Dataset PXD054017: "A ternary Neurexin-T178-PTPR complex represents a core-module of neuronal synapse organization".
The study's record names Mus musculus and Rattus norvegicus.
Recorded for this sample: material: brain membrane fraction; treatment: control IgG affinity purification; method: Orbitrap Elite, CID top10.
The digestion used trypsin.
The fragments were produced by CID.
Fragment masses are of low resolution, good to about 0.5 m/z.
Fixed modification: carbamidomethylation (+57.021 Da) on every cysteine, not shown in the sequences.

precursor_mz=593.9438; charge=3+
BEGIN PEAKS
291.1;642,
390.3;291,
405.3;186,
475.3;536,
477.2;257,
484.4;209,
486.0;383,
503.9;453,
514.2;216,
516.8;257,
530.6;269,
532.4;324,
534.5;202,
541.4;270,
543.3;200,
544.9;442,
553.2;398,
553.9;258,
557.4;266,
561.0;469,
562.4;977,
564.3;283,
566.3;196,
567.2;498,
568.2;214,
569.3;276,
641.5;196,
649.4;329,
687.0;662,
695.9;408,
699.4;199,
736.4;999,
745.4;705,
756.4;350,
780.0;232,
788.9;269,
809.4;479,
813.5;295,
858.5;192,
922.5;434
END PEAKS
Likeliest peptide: LRDEAGGGGGTCCVVSGK
Match confidence: confident, 99%
Competing matches: none
Mods: only the fixed ones
Formula: C69H118N24O27S2
Explained intensity: 40%
Bonds covered: 8 of 17
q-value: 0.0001
Precursor neutral mass: 1778.810 Da
Order taken from the database: L1-E4, A5-G7, G10-T11, C13-V14, G17-K18
Fragment matches: 291.1 (y(3)) | 390.3 (y(4)) | 649.4 (y(6)) | 809.4 (y(7)) | 405.3 (y(7)^2+) | 484.4 (y(9)^2+) | 541.4 (y(11)^2+) | 514.2 (b(4)) | 699.4 (b(7)) | 813.5 (b(9)) | 566.3 (b(12)^2+) | 695.9 (b(14)^2+) | 745.4 (b(15)^2+) | 788.9 (b(16)^2+) | 687.0 (b(14)-H2O^2+) | 780.0 (b(16)-H2O^2+) | 557.4 (b(12)-H2O^2+ or a(5))